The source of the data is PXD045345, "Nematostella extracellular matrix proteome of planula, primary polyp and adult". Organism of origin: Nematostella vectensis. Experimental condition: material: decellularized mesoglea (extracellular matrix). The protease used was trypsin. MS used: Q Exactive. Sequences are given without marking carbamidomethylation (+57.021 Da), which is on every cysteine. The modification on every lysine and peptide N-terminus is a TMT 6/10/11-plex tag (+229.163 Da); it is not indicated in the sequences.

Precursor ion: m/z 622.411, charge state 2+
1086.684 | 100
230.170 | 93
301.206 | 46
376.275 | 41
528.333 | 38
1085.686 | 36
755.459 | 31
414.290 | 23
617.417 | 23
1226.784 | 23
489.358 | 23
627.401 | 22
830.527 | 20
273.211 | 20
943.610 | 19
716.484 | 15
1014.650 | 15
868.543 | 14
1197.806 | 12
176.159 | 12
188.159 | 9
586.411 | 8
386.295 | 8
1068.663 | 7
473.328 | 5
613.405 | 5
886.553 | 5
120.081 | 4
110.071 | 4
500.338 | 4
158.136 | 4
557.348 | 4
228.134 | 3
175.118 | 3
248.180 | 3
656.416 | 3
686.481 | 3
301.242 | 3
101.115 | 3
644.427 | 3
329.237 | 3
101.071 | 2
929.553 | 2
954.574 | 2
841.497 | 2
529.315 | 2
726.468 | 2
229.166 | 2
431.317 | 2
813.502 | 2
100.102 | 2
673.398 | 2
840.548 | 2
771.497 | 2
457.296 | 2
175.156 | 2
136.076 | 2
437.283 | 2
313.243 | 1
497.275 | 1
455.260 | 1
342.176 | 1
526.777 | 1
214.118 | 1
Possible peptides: {"ALNVQLK": "almost certain, 99%"}
Mods: only the fixed ones | Calculated monoisotopic mass: 1242.8066 Da | Share of listed intensity explained: 60% | Bonds covered: 6 of 6 | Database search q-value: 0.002 | Organism: Nematostella vectensis
Marked peaks: 101.071 imm(Q), 214.118 internal-NV, 228.134 internal-LN, 230.170 whole tag, 273.211 a1, 301.206 b1, 342.176 internal-NVQ, 376.275 y1, 386.295 a2, 414.290 b2, 455.260 internal-LNVQ, 489.358 y2, 500.338 a3, 528.333 b3, 613.405 prec-H2O^2, 617.417 y3, 627.401 b4, 716.484 y4, 755.459 b5, 813.502 y5-NH3, 830.527 y5, 840.548 a6, 868.543 b6, 943.610 y6